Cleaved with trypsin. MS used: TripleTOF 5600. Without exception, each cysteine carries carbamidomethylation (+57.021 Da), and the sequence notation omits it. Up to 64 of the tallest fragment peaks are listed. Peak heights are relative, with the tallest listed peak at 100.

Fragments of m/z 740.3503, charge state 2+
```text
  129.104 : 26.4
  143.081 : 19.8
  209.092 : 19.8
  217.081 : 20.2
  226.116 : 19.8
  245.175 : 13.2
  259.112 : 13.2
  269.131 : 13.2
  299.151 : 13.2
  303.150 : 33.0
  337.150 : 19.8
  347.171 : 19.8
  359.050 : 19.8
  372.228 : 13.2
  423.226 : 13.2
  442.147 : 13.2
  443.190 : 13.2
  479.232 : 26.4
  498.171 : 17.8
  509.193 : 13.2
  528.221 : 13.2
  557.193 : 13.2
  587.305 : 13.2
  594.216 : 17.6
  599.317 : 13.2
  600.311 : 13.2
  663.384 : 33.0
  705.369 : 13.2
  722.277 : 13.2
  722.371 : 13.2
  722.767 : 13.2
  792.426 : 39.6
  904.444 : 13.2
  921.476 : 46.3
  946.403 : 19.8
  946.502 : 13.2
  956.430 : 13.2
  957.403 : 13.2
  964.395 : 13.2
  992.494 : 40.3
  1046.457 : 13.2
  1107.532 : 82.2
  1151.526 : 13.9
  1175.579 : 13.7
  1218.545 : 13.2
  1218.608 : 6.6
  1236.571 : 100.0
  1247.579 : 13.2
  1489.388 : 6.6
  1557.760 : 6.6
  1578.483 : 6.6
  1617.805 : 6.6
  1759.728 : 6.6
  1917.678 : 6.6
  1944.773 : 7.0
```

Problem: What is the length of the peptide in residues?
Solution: The peptide is 12 residues long.

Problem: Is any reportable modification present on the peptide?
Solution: None to report.

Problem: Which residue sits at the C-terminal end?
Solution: R = arginine.

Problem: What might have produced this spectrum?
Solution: DKEDAEEFLVER
Probability correct: 0.99
Alternative assignments: none in contention

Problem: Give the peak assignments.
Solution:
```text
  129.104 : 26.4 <unknown>
  143.081 : 19.8 <unknown>
  209.092 : 19.8 <unknown>
  217.081 : 20.2 <unknown>
  226.116 : 19.8 <b(2)-H2O>
  245.175 : 13.2 <unknown>
  259.112 : 13.2 <unknown>
  269.131 : 13.2 <unknown>
  299.151 : 13.2 <unknown>
  303.150 : 33.0 <unknown>
  337.150 : 19.8 <unknown>
  347.171 : 19.8 <unknown>
  359.050 : 19.8 <unknown>
  372.228 : 13.2 <unknown>
  423.226 : 13.2 <unknown>
  442.147 : 13.2 <unknown>
  443.190 : 13.2 <unknown>
  479.232 : 26.4 <unknown>
  498.171 : 17.8 <unknown>
  509.193 : 13.2 <unknown>
  528.221 : 13.2 <unknown>
  557.193 : 13.2 <unknown>
  587.305 : 13.2 <unknown>
  594.216 : 17.6 <unknown>
  599.317 : 13.2 <unknown>
  600.311 : 13.2 <unknown>
  663.384 : 33.0 <y(5)>
  705.369 : 13.2 <unknown>
  722.277 : 13.2 <unknown>
  722.371 : 13.2 <unknown>
  722.767 : 13.2 <unknown>
  792.426 : 39.6 <y(6)>
  904.444 : 13.2 <y(7)-NH3>
  921.476 : 46.3 <y(7)>
  946.403 : 19.8 <unknown>
  946.502 : 13.2 <unknown>
  956.430 : 13.2 <unknown>
  957.403 : 13.2 <unknown>
  964.395 : 13.2 <b(8)>
  992.494 : 40.3 <y(8)>
  1046.457 : 13.2 <unknown>
  1107.532 : 82.2 <y(9)>
  1151.526 : 13.9 <unknown>
  1175.579 : 13.7 <unknown>
  1218.545 : 13.2 <y(10)-H2O>
  1218.608 : 6.6 <unknown>
  1236.571 : 100.0 <y(10)>
  1247.579 : 13.2 <unknown>
  1489.388 : 6.6 <unknown>
  1557.760 : 6.6 <unknown>
  1578.483 : 6.6 <unknown>
  1617.805 : 6.6 <unknown>
  1759.728 : 6.6 <unknown>
  1917.678 : 6.6 <unknown>
  1944.773 : 7.0 <unknown>
```

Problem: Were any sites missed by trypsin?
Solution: Count: 1. Location: after K2.

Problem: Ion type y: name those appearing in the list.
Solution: y5, y6, y7, y8, y9 and y10.